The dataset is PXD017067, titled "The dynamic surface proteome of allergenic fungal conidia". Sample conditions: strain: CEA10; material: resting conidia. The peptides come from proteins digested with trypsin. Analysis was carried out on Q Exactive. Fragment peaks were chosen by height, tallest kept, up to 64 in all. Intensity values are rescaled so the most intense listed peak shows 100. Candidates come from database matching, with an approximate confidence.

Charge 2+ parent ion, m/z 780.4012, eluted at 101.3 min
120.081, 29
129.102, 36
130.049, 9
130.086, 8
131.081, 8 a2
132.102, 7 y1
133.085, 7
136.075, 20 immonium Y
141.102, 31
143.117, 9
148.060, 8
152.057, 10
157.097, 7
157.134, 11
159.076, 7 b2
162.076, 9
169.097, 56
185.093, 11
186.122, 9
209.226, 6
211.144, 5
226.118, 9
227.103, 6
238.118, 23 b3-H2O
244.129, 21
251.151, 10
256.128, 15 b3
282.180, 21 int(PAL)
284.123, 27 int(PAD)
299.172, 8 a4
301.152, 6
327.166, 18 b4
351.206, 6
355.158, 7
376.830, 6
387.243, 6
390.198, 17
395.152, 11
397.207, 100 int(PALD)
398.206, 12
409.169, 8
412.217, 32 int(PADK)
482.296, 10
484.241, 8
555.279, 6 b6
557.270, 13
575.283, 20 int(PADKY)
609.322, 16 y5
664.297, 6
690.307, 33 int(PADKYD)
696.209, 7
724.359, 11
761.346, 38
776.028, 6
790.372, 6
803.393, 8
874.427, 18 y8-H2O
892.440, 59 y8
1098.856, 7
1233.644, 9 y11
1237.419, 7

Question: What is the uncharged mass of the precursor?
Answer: Evaluating 2 × (m/z − 1.00728) gives 1558.788 Da.

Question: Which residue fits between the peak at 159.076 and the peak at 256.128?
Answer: A gap of 97.052 fits proline (P), residue mass 97.053.

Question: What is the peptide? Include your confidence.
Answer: ASPALDIPADKYDAL
Match probability: 99%